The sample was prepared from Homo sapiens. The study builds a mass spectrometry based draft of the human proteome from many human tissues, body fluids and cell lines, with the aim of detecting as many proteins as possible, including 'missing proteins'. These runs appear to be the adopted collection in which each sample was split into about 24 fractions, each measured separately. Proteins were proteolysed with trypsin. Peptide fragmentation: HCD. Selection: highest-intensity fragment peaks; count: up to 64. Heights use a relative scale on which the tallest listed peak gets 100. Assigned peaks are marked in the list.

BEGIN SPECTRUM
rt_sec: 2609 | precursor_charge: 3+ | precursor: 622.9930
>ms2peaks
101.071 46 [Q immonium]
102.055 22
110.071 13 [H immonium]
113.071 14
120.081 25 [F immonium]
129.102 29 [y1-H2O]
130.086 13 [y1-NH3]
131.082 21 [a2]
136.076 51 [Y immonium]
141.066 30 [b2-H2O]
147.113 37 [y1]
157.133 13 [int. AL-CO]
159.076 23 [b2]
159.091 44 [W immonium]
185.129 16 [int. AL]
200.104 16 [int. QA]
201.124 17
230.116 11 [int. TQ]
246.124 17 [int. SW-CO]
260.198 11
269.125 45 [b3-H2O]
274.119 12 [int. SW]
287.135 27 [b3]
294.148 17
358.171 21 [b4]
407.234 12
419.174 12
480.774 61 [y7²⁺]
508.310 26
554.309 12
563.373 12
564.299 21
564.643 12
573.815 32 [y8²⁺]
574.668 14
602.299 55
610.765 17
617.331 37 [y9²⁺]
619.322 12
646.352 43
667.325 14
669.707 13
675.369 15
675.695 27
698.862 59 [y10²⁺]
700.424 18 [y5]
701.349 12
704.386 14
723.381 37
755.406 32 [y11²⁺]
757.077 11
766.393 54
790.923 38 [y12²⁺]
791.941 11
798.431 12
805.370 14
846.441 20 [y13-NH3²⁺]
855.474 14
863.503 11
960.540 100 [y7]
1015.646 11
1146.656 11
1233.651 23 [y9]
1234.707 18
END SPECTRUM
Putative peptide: GTQALYSWPYHFLRK (0.99)
Molecular formula: C90H127N23O21
Precursor error: -0.3 ppm
Protein: Docking protein 3 (DOK3, Q7L591)
Protein's organism: Homo sapiens
Measured neutral mass: 1865.957 Da
Residues the ladder does not order: G1-T2, P9-Y10, H11-R14